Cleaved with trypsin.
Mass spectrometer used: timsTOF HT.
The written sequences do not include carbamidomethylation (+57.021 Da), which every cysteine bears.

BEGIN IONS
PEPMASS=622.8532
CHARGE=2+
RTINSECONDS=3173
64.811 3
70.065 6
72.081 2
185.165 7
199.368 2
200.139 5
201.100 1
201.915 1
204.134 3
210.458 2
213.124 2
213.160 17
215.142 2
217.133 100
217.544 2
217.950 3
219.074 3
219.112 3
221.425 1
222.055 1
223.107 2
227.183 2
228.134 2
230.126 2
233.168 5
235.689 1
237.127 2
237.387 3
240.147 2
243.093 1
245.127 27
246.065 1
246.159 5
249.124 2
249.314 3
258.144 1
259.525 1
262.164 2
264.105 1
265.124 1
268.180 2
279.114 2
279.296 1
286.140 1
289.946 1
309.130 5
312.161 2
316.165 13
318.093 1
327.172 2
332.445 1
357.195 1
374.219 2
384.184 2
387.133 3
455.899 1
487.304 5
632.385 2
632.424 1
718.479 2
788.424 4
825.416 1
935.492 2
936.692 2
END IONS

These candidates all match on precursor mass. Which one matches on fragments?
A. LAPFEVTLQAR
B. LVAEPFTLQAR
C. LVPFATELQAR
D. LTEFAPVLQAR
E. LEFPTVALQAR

Answer C: LVPFATELQAR. The number of matched b and y ions is 3 for A, 4 for B, 6 for C, 4 for D and 3 for E.

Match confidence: secure
Matched peaks: 70.065 = imm P | 72.081 = imm V | 185.165 = a2 | 213.160 = b2 | 246.159 = y2 | 357.195 = y3-NH3 | 374.219 = y3 | 487.304 = y4 | 788.424 = y7 | 935.492 = y8